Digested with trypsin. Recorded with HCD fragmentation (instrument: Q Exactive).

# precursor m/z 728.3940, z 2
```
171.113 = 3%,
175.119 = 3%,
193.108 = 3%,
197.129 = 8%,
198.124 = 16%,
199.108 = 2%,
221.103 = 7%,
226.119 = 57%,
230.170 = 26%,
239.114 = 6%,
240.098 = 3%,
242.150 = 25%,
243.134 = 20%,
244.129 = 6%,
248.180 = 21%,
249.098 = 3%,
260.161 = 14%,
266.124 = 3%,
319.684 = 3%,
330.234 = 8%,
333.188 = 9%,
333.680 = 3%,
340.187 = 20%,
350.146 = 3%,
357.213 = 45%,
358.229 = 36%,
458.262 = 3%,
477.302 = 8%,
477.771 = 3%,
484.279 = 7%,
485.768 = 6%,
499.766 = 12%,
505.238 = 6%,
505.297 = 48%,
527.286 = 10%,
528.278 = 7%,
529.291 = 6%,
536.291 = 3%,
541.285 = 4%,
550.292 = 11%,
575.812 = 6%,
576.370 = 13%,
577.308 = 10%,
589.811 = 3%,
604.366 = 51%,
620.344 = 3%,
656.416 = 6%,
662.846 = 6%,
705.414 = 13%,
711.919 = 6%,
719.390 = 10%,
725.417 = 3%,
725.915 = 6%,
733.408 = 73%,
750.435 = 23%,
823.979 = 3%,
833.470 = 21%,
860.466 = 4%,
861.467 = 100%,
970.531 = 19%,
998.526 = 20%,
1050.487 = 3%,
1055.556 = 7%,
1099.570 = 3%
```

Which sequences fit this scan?
1. (tmt)-QFVEQHTPQL (near certain, 99%)

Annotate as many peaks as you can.
171.11: int(TP-CO); 198.12: int(PQ-CO); 199.11: int(TP); 221.10: int(HT-H2O); 226.12: int(PQ); 230.17: intact tag; 239.11: int(HT); 242.15: y2-H2O; 243.13: y2-NH3; 260.16: y2; 266.12: int(QH); 330.23: a1; 340.19: y3-NH3; 357.21: y3; 358.23: b1; 458.26: y4; 477.30: a2; 499.77: b6++; 505.30: b2; 541.29: b7-H2O++; 550.29: b7++; 576.37: a3; 577.31: y5-H2O; 589.81: b8-H2O++; 604.37: b3; 662.85: b9++; 705.41: a4; 719.39: precursor-H2O++; 733.41: b4; 833.47: a5; 861.47: b5; 970.53: a6; 998.53: b6; 1099.57: b7

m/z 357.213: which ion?
m/z 357.213 is assigned as y3, that is, the last 3 residues (PQL), charge 1+.

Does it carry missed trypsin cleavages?
No, none.